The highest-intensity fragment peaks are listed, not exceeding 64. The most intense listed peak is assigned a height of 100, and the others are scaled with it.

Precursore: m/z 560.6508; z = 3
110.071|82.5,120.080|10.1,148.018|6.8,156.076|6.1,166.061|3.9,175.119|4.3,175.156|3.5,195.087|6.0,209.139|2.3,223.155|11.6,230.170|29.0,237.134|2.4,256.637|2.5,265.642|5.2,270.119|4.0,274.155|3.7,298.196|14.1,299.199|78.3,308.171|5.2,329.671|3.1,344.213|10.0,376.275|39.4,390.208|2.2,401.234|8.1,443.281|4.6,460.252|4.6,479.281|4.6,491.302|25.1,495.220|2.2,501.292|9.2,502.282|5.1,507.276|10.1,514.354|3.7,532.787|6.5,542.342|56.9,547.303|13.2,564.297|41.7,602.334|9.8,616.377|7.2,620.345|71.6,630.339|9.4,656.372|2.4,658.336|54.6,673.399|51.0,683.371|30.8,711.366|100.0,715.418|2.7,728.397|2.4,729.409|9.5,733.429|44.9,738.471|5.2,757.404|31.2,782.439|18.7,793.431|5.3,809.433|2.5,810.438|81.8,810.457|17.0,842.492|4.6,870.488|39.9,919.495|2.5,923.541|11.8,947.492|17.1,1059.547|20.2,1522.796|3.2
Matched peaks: 110.07 (imm(H)), 658.34 (b4), 673.40 (y6), 870.49 (b6), 757.40 (b5), 230.17 (tag ion), 810.46 (y7), 923.54 (y8), 729.41 (a5), 630.34 (a4), 401.23 (b2), 616.38 (y5), 532.79 (b8^2), 793.43 (y7-17), 308.17 (LHG internal), 502.28 (a3), 842.49 (a6), 175.12 (y1), 656.37 (y6-17), 390.21 (y3)
Rank 1: [+229.1629]-GNEQVLHGLLNTR, confident, 99%
Molecular formula: C69[13C]4H123N22[15N]O22; Intensity explained: 33%; Cleavages seen: 8 of 12; Organism: Mus musculus

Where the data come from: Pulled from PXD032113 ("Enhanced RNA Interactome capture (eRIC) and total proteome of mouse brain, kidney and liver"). Sample source (organism): Mus musculus. Conditions of this sample: strain: C57BL/6J; genotype: wild type. Peptides were generated by digestion with trypsin. What were the spectra measured on? Orbitrap Fusion Lumos.